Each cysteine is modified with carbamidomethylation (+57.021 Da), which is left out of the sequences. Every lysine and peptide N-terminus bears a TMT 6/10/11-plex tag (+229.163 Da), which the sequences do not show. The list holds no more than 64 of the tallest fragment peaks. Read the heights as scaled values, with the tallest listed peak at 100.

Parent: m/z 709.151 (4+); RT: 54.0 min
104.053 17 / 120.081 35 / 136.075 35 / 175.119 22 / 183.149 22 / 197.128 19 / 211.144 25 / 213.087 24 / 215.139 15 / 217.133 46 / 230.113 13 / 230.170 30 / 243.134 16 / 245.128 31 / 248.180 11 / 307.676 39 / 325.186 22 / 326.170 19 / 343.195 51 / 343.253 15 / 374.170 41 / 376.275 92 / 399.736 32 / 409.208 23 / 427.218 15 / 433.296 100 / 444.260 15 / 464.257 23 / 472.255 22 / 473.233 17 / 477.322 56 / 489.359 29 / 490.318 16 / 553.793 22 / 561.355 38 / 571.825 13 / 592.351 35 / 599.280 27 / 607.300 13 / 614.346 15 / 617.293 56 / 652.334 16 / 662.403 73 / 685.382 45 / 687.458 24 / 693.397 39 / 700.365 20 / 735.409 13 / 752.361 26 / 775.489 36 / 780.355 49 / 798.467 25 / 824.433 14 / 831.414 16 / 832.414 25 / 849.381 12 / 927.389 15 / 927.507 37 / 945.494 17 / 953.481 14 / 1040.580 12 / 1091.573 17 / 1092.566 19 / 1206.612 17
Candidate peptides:
#1 AANQALELTNYTPDITIITQGK [probable, 90%]
Elemental formula: C120[13C]8H211N29[15N]2O40
Calculated mass: 2832.5639 Da
Bonds covered: 9 of 21
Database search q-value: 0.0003
Measured neutral mass: 2832.575 Da
Cleavage: one end was not made by the enzyme
Residues whose order the peaks leave open: A1-Q4, L8-I17
Identified fragments: {"Y immonium": 136.075, "intact tag": 230.170, "int ITQ-H2O": 325.186, "int PDI": 326.170, "int ITQ": 343.195, "y1+": 376.275, "int TPDI": 427.218, "y2+": 433.296, "y3+": 561.355, "b4+": 614.346, "y4+": 662.403, "b5+": 685.382, "y5+": 775.489, "b6+": 798.467, "b7+": 927.507}

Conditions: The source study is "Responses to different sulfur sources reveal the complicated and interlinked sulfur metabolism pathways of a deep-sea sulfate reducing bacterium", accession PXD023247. The sample material stems from Oceanidesulfovibrio marinus. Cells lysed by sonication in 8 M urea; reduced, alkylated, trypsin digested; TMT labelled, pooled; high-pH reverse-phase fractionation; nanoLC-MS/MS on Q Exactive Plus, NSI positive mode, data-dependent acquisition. The sample: run type: fraction series; strain: CS1; material: cells. Digested with trypsin. Instrument: Q Exactive Plus, HCD.